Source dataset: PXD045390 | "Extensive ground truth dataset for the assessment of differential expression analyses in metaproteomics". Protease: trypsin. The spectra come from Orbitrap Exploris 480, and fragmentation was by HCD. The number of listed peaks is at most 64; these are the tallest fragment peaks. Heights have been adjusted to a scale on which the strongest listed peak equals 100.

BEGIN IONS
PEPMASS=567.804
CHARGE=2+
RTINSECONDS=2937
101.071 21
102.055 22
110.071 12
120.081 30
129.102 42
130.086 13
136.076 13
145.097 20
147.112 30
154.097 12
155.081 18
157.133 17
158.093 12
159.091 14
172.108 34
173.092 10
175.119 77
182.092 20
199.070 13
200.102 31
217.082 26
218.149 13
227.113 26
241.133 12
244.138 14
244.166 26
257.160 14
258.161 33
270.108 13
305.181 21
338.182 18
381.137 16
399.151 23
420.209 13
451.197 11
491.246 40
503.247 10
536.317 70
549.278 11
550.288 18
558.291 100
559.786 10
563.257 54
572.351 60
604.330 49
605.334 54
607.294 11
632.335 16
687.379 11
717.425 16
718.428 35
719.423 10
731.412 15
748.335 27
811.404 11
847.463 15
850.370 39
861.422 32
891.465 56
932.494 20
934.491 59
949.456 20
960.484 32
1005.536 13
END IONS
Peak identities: 175.12 is y(1) +R | 572.35 is y(5) | 687.38 is y(6) +D | 891.47 is y(8) +GF | 244.14 is b(2) +SR | 563.26 is b(5) +GFD | 748.34 is b(7) +NA | 861.42 is b(8) +L | 960.48 is b(9) +V | 158.09 is y(1)-NH3 | 257.16 is y(2)-NH3 | 227.11 is b(2)-NH3 | 932.49 is a(9) | 120.08 is immonium F
Shortlist: {"SRGFDNALVR": 0.99}
Elemental formula: C48H79N17O15
Monoisotopic mass: 1133.5942 Da
Share of listed intensity explained: 28%
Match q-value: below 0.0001
Observed mass: 1133.593 Da
Residues whose order the peaks leave open: S1-R2, G3-F4, N6-A7
Likely also present: QASEIIADSAK [z=2] - 147.11 is y(1) | 200.10 is b(2) | 218.15 is y(2) | 305.18 is y(3) | 420.21 is y(4) | 491.25 is y(5) | 604.33 is y(6)